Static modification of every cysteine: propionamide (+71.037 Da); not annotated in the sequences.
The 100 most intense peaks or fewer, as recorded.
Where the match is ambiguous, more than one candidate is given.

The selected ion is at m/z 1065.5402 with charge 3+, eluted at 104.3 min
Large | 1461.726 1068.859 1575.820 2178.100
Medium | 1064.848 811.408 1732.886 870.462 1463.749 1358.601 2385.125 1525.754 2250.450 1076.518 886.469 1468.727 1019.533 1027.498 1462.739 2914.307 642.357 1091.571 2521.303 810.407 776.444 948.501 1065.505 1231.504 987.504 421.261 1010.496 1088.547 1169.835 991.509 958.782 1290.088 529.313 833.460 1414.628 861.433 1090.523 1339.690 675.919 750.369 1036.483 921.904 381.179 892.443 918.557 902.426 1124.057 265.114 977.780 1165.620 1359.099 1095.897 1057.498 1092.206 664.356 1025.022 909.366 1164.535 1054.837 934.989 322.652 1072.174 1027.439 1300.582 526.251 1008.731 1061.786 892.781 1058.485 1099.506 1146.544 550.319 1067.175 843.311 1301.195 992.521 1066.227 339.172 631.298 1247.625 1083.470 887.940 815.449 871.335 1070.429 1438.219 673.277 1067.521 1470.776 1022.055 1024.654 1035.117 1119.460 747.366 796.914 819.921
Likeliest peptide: EYPGQVLVDDVLQYLPFQAADGQVQVFR (strong, 90%)
Modified residues: none
Molecular formula: C147H220N36O44
Theoretical neutral mass: 3193.6084 Da
Matched intensity: 16%
Cleavages seen: 9 of 27
Taxon: Homo sapiens
Precursor neutral mass: 3193.599 Da
Fragment ions: 265.114 = a2 | 421.261 = y3 | 776.444 = y6 | 833.460 = y7 | 861.433 = y15-NH3^2 | 886.469 = b8 | 948.501 = y8 | 1019.533 = y9 | 1088.547 = y19-H2O^2 | 1099.506 = b10-NH3 | 1575.820 = y14 | 1732.886 = b15 | 2521.303 = y22

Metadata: The sample was taken from Homo sapiens. Sample details: material: cerebral cortex; clinical group: chronic traumatic encephalopathy; extract: sarkosyl-insoluble fraction. Peptides were generated by digestion with trypsin. MS/MS acquired on timsTOF Pro.